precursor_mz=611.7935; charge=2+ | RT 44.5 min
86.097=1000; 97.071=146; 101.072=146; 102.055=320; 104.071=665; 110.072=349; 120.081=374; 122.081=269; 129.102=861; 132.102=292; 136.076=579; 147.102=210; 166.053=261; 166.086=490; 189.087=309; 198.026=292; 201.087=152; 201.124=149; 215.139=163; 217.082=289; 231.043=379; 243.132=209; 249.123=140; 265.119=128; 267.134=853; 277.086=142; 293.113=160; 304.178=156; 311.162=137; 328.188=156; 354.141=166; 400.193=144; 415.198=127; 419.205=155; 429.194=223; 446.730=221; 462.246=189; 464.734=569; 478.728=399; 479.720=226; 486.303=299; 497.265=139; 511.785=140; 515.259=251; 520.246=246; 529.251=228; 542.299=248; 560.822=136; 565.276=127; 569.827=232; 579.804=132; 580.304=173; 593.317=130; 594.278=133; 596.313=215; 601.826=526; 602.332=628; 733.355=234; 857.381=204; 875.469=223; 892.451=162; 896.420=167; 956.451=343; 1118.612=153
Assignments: 166.086 y1 +F, 267.134 y2 +T, 217.082 b2 +SE, 354.141 b3 +H, 857.381 b7, 429.194 b7++, 956.451 b8 +V, 478.728 b8++, 529.251 b9++ +T, 249.123 y2-H2O, 892.451 b8-CH4SO, 520.246 b9-H2O++, 189.087 a2, 102.055 imm E, 110.072 imm H, 120.081 imm F
ID: SEHKVM[Oxidation]EVTF
How sure: confident
Formula: C53H83N13O18S; Theoretical neutral mass: 1221.5700 Da; Share of listed intensity explained: 29%; Bonds covered: 5 of 9; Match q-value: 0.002; Protein: FMR1-interacting protein NUFIP2 (NUFIP2, Q7Z417); Protein's organism: Homo sapiens; Measured neutral mass: 1221.572 Da

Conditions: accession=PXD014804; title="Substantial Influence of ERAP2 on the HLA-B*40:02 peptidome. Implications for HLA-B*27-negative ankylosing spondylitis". Sample species: Homo sapiens. Sample conditions: strain: HMy2.C1R transfected with HLA-B*40:02; material: B lymphoblastoid cells; extract: HLA class I-bound peptides (W6/32 immunoaffinity, acid elution). Digestion: none; peptides measured without protease treatment. Mass spectrometer: Q Exactive. Fragmentation method: HCD.